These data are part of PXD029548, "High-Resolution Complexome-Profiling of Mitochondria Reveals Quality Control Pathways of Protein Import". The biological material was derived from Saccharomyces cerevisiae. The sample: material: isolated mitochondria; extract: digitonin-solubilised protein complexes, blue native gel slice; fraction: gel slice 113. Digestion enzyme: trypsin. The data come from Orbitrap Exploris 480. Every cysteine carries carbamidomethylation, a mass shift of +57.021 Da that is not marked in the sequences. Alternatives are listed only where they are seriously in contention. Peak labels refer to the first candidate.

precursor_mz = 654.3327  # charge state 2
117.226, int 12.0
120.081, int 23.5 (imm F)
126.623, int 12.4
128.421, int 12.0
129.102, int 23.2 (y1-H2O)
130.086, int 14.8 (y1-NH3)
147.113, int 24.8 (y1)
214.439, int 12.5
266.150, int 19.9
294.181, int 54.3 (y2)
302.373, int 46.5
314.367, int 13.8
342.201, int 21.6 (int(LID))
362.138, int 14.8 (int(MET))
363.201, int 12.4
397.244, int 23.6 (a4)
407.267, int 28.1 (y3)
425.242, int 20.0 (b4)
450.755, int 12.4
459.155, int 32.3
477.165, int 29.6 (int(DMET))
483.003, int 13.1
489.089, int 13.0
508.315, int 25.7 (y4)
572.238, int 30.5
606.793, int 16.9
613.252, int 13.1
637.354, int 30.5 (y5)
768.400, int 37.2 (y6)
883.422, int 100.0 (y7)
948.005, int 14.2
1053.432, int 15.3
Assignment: [Gln->pyro-Glu]-QSLIDMETLFK
Estimated confidence: near certain
PTMs: cyclisation to pyroglutamate on the N-terminus
Calculated mass: 1306.6479 Da
Matched intensity: 61%
Bonds covered: 7 of 10
Organism: Saccharomyces cerevisiae
Measured neutral mass: 1306.651 Da
Residues the ladder does not order: Q1-I4